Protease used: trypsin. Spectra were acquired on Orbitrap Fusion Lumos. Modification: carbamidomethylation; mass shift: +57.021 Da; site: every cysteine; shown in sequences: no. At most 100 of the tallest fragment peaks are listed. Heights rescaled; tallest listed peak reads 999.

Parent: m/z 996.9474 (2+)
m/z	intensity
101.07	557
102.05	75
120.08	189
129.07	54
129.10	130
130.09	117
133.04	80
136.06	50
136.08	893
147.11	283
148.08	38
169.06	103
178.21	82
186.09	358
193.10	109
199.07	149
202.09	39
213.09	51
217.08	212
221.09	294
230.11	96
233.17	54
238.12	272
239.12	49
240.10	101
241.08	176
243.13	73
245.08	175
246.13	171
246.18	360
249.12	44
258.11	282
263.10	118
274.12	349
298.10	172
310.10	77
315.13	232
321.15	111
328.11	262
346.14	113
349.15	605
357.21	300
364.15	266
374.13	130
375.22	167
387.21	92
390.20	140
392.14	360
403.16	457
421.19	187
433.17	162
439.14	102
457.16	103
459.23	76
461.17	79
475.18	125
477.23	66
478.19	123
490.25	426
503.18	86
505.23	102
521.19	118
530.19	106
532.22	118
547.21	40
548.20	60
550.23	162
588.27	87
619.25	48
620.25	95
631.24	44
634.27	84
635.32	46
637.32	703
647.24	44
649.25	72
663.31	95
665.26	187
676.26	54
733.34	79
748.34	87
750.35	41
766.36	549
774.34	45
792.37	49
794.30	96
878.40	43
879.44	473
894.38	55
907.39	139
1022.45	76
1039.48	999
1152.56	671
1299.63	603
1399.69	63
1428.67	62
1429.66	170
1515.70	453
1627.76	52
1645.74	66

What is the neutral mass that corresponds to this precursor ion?
Neutral mass = 2 × (m/z − 1.00728) = 1991.880 Da.

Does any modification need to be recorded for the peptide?
No, none.

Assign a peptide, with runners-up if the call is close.
YGQESEFLCLEFDEVK
Match confidence: high, 99%

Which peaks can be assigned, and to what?
147.11: y1 +K | 246.18: y2 +V | 375.22: y3 +E | 490.25: y4 +D | 637.32: y5 +F | 766.36: y6 +E | 879.44: y7 +L | 1039.48: y8 +C | 1152.56: y9 +L | 1299.63: y10 +F | 1428.67: y11 +E | 1515.70: y12 +S | 221.09: b2 +YG | 349.15: b3 +Q | 478.19: b4 +E | 129.10: y1-H2O | 130.09: y1-NH3 | 357.21: y3-H2O | 1022.45: y8-NH3 | 878.40: y14-NH3++ | 461.17: b4-NH3 | 547.21: b5-H2O | 676.26: b6-H2O | 193.10: a2 | 321.15: a3 | 186.09: internal-GQ | 199.07: internal-ES-H2O | 217.08: internal-ES | 230.11: internal-QE-CO | 240.10: internal-QE-H2O | 243.13: internal-LE | 245.08: internal-DE | 246.13: internal-LC-CO | 258.11: internal-QE | 263.10: internal-FD | 274.12: internal-LC | 315.13: internal-GQE | 364.15: internal-SEF | 374.13: internal-EFD-H2O | 387.21: internal-LCL | 390.20: internal-EFL | 392.14: internal-EFD | 403.16: internal-CLE | 421.19: internal-FLC | 477.23: internal-SEFL | 505.23: internal-LEFD | 521.19: internal-EFDE | 550.23: internal-EFLC | 101.07: immonium Q | 102.05: immonium E | 120.08: immonium F | 133.04: immonium C(cam) | 136.08: immonium Y